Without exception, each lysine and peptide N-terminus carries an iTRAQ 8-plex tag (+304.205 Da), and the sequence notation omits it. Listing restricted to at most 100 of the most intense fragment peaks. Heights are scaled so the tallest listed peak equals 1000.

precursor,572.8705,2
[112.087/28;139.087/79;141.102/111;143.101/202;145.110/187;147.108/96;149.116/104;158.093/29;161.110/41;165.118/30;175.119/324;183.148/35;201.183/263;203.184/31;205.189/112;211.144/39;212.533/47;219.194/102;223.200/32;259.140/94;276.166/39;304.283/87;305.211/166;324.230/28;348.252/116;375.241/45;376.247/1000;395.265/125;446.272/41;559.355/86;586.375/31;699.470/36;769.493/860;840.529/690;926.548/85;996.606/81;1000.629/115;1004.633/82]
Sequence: APILAVTR
P(correct): 70%
Next best: APIIAVTR (30%)
Fragment assignments for the leading candidate: y1 175.119; y2 276.166; y4 446.272; y5 559.355; y7 769.493; b1 376.247; b4 699.470; y1-NH3 158.093; y2-NH3 259.140; a1 348.252; internal PI-CO 183.148; internal PI 211.144; internal PIL 324.230; internal PILA 395.265; R-NH3 immonium 112.087; whole tag 305.211

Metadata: Sample source (organism): Acanthochromis polyacanthus. enzyme=trypsin. Instrument | Q Exactive HF.